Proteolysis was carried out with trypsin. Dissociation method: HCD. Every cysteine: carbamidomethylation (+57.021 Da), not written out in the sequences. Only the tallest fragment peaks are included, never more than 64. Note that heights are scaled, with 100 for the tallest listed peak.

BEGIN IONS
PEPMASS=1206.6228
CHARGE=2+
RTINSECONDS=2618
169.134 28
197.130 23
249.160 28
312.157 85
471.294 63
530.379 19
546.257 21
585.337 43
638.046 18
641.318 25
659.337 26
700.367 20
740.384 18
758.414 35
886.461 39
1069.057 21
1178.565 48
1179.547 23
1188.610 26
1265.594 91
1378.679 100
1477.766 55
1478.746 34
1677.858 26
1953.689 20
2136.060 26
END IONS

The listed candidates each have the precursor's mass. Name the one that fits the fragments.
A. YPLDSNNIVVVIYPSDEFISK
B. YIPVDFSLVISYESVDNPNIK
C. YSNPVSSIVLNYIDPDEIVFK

Option B. Matched b and y ions: 0 for A, 10 for B and 0 for C.

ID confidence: very strong
Peaks accounted for:
ion	m/z
int PV-CO	169.134
int PV	197.130
a2	249.160
int PVD	312.157
y4	471.294
int PVDFS	546.257
y5	585.337
int PVDFSL	659.337
y6	700.367
y8	886.461
y10	1178.565
y11	1265.594
y12	1378.679
y13	1477.766
y15	1677.858
y19	2136.060